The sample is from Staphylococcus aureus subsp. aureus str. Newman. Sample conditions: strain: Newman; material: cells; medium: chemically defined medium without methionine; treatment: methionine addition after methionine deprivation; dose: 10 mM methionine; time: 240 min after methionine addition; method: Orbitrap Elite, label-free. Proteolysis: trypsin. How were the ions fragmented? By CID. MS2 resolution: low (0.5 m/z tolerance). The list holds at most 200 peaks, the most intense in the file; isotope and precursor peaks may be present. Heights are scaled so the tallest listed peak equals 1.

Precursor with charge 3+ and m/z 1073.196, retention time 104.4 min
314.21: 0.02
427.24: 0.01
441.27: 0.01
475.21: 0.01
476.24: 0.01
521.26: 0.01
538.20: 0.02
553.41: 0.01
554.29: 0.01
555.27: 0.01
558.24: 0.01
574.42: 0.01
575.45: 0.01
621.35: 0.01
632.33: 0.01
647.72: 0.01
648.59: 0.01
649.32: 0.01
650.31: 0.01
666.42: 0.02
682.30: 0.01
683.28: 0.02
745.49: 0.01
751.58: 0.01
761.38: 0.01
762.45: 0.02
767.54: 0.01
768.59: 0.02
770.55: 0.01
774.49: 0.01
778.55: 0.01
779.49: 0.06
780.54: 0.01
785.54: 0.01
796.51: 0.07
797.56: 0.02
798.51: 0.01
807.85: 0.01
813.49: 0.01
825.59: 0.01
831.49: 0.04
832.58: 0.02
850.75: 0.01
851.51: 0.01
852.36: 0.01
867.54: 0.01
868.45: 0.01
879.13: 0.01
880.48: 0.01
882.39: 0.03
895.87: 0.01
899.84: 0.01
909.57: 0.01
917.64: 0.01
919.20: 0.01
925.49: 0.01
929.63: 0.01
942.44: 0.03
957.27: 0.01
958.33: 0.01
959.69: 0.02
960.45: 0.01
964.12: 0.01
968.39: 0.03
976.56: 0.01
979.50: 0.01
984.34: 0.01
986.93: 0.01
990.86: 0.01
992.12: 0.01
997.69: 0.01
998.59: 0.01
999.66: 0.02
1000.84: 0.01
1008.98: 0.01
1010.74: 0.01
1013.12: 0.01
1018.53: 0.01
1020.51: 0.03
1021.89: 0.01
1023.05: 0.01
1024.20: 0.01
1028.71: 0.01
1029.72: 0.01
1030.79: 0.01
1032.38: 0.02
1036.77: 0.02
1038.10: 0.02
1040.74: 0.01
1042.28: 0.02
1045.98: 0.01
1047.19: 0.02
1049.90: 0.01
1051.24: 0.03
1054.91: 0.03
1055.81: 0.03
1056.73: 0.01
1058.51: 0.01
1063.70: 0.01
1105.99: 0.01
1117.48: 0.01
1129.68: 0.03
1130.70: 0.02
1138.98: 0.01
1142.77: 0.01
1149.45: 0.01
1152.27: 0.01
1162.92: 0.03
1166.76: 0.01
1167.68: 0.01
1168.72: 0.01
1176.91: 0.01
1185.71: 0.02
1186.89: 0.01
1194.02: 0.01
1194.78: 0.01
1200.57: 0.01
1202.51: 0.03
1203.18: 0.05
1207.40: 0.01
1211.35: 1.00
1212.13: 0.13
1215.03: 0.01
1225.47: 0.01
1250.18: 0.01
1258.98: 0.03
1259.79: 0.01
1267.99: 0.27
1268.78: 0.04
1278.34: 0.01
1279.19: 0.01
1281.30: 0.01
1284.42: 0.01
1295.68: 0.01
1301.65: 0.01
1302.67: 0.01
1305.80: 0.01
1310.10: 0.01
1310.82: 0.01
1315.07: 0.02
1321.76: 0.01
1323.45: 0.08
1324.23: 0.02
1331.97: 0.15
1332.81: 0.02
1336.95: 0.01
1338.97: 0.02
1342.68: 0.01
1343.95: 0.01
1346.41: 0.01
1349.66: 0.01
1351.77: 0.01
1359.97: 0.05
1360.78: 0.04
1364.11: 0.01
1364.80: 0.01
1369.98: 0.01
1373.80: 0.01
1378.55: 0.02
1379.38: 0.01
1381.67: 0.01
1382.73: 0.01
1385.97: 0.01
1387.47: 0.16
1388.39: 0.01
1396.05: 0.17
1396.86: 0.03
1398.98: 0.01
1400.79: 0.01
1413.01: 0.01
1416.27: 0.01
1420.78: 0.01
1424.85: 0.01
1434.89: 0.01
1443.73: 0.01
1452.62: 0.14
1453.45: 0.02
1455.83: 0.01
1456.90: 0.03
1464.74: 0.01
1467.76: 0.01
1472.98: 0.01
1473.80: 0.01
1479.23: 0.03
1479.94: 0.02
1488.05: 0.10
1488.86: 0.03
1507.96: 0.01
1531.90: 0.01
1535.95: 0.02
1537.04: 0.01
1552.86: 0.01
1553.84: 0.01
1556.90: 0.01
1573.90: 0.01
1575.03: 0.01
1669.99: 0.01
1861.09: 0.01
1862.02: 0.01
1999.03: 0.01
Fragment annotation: 314.21 = b3, 779.49 = b7-NH3, 780.54 = b7-NH3 isotope, 796.51 = b7, 797.56 = b7 isotope, 882.39 = y16 2+, 968.39 = y18 2+, 1020.51 = y9-NH3, 1162.92 = y21 2+, 1202.51 = y22-H2O 2+, 1211.35 = y22 2+, 1267.99 = y23 2+ or b23-H2O 2+, 1331.97 = y24 2+, 1387.47 = y25-H2O 2+, 1396.05 = y25 2+, 1452.62 = y26 2+, 1488.05 = y27 2+
Proposed sequence: NQALQQLPNFQTALNAANNEANK(cm)FGSNNK (confidence 65%); else something unlisted (confidence 35%)
Measured neutral mass: 3216.566 Da